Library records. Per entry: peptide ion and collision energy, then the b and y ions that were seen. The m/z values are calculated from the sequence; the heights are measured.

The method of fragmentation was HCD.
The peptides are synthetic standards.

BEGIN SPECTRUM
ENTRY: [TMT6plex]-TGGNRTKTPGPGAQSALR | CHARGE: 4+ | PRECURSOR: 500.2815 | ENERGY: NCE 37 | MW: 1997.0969
#m/z I(rel) Annotation
175.119 37 y1
288.203 14 y2
359.240 22 y3
400.225 8 y8^2
446.272 100 y4
472.777 15 b7^2
523.301 30 b8^2
574.331 53 y5
591.833 10 y12^2
600.338 92 b10^2
645.368 18 y6
648.865 9 b11^2
677.375 40 b12^2
702.389 43 y7
712.894 18 b13^2
777.429 9 y15^2
799.442 8 y8
856.464 7 y9
END SPECTRUM

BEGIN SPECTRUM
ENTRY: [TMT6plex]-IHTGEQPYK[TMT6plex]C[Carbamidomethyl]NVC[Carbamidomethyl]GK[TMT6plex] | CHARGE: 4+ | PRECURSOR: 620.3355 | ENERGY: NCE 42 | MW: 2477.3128
#m/z I(rel) Annotation
217.152 2 y2^2
240.660 57 b2^2
291.184 43 b3^2
297.168 8 y3^2
319.695 56 b4^2
343.254 100 b1
376.276 26 y1
384.216 79 b5^2
433.297 80 y2
448.245 47 b6^2
480.313 77 b2
496.269 3 y8^3
496.772 3 b7^2
504.957 2 b9^3
528.619 1 y9^3
581.361 14 b3
593.328 80 y3
633.327 2 y12^3
638.382 13 b4
662.367 14 y7^2
692.396 13 y4
743.899 11 y8^2
756.932 2 b9^2
767.425 32 b5
792.426 34 y9^2
806.439 7 y5
893.969 2 b11^2
895.484 12 b6
966.470 7 y6
992.536 2 b7
END SPECTRUM

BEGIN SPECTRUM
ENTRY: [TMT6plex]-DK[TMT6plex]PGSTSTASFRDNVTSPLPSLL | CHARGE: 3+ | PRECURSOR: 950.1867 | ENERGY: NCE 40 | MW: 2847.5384
#m/z I(rel) Annotation
132.102 14 y1
245.186 74 y2
332.218 10 y3
345.197 100 b1
351.731 23 b2^2
400.258 5 b3^2
428.768 9 b4^2
429.271 80 y4
472.284 16 b5^2
522.808 9 b6^2
542.355 10 y5
566.324 23 b7^2
616.848 26 b8^2
652.367 36 b9^2
695.883 31 b10^2
769.417 7 b11^2
847.467 15 b12^2
904.981 48 b13^2
953.499 36 y18^2
962.002 32 b14^2
1011.536 16 b15^2
1062.060 24 b16^2
1105.576 39 b17^2
1154.103 11 b18^2
1210.645 16 b19^2
END SPECTRUM

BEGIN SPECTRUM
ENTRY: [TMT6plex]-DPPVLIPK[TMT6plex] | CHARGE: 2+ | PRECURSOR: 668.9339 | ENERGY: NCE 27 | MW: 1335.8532
#m/z I(rel) Annotation
345.197 100 b1
376.276 3 y1
442.250 6 b2
448.313 1 y6^2
473.328 75 y2
496.839 94 y7^2
586.413 10 y3
638.371 10 b4
699.497 9 y4
751.455 12 b5
798.565 1 y5
864.539 33 b6
895.618 5 y6
992.671 58 y7
END SPECTRUM

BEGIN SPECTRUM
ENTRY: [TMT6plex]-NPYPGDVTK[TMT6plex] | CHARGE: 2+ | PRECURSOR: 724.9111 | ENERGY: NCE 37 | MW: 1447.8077
#m/z I(rel) Annotation
344.213 60 b1
376.276 16 y1
423.250 7 y6^2
441.266 14 b2
477.323 17 y2
504.782 2 y7^2
576.392 23 y3
604.329 31 b3
748.440 10 y5
758.403 3 b5
845.493 100 y6
873.430 22 b6
972.499 3 b7
1008.556 11 y7
1073.547 3 b8
1105.609 56 y8
END SPECTRUM

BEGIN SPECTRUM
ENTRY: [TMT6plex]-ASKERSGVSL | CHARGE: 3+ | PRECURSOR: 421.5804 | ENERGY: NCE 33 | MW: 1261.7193
#m/z I(rel) Annotation
132.102 62 y1
219.134 50 y2
401.243 12 b5^2
438.251 2 y8^2
444.759 4 b6^2
473.269 64 b7^2
516.334 2 b3
522.804 100 b8^2
566.320 97 b9^2
618.357 2 y6
645.377 4 b4
747.400 3 y7
945.531 2 b7
END SPECTRUM

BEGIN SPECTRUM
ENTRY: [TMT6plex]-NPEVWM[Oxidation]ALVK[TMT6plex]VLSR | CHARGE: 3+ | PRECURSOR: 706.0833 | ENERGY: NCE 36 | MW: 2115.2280
#m/z I(rel) Annotation
175.119 55 y1
262.151 10 y2
344.213 100 b1
375.235 5 y3
465.819 5 y6^2
474.303 10 y4
522.361 10 y7^2
557.879 10 y8^2
570.308 35 b3
631.397 5 y9^2
669.377 60 b4
821.973 10 b10^2
831.561 15 y5
871.507 10 b11^2
887.018 35 y13^2
930.630 20 y6
1043.714 15 y7
1114.751 20 y8
END SPECTRUM

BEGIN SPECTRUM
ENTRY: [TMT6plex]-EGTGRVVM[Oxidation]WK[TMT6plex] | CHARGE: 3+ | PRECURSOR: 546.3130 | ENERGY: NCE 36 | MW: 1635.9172
#m/z I(rel) Annotation
281.681 6 y2^2
359.213 31 b1
365.706 82 b5^2
376.276 96 y1
404.733 4 y4^2
415.240 12 b6^2
416.234 12 b2
464.774 12 b7^2
517.282 24 b3
532.318 12 y6^2
538.292 10 b8^2
562.355 100 y2
574.303 18 b4
631.332 6 b9^2
639.863 18 y9^2
808.459 10 y4
907.527 4 y5
928.541 4 b7
END SPECTRUM

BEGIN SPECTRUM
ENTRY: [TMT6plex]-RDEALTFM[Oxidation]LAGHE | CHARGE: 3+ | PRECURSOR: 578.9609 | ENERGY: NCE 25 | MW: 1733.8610
#m/z I(rel) Annotation
148.060 27 y1
251.153 19 b2^2
285.119 56 y2
315.674 21 b3^2
342.141 50 y3
407.735 29 b5^2
410.687 10 y7^2
413.178 19 y4
458.258 25 b6^2
461.210 6 y8^2
526.262 15 y5
531.793 23 b7^2
605.310 44 b8^2
661.852 35 b9^2
673.297 10 y6
697.371 85 b10^2
725.882 100 b11^2
794.411 13 b12^2
915.510 6 b6
END SPECTRUM

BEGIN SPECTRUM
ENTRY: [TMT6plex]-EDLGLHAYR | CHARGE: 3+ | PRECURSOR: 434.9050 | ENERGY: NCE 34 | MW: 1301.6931
#m/z I(rel) Annotation
175.119 21 y1
273.643 91 y4^2
330.185 7 y5^2
338.182 19 y2
358.696 9 y6^2
359.213 10 b1
409.219 92 y3
415.238 18 y7^2
447.748 7 b6^2
472.751 2 y8^2
474.240 85 b2
483.266 3 b7^2
546.278 63 y4
564.798 1 b8^2
587.324 17 b3
644.345 100 b4
659.362 7 y5
716.384 13 y6
757.429 36 b5
829.468 1 y7
944.495 2 y8
END SPECTRUM

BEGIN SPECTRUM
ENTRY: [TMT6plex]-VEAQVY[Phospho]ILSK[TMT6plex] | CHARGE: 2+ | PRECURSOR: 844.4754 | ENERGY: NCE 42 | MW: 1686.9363
#m/z I(rel) Annotation
329.239 85 b1
376.276 66 y1
458.281 100 b2
463.308 64 y2
529.318 49 b3
576.392 40 y3
657.377 75 b4
689.476 15 y4
756.445 37 b5
932.506 6 y5
999.475 15 b6
1031.574 3 y6
1112.559 5 b7
1225.643 2 b8
1230.670 1 y8
END SPECTRUM

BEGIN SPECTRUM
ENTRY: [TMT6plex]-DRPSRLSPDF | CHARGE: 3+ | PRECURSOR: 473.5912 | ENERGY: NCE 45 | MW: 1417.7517
#m/z I(rel) Annotation
166.086 88 y1
251.153 66 b2^2
281.113 17 y2
299.679 7 b3^2
343.195 20 b4^2
345.197 100 b1
378.166 22 y3
421.246 27 b5^2
477.788 22 b6^2
501.298 15 b2
537.788 7 y9^2
569.830 7 b8^2
685.383 15 b4
918.468 12 y8
END SPECTRUM

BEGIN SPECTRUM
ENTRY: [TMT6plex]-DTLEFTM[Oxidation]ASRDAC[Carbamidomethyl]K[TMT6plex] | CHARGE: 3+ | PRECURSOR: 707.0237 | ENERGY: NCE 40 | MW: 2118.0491
#m/z I(rel) Annotation
268.657 2 y2^2
304.175 2 y3^2
345.197 44 b1
376.276 40 y1
439.739 14 y5^2
446.245 37 b2
483.255 9 y6^2
518.774 16 y7^2
536.306 31 y2
559.329 43 b3
592.292 2 y8^2
607.344 47 y3
688.371 100 b4
722.370 42 y4
835.440 40 b5
936.488 24 b6
1036.541 3 y7
1743.788 11 b13
END SPECTRUM

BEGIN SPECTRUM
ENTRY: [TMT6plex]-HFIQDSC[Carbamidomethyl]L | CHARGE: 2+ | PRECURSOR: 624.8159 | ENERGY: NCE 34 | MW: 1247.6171
#m/z I(rel) Annotation
132.102 8 y1
292.133 53 y2
367.229 62 b1
378.224 37 b4^2
379.165 5 y3
435.737 58 b5^2
479.253 18 b6^2
514.298 99 b2
622.250 2 y5
627.382 100 b3
755.440 38 b4
870.467 51 b5
957.499 24 b6
1117.530 2 b7
END SPECTRUM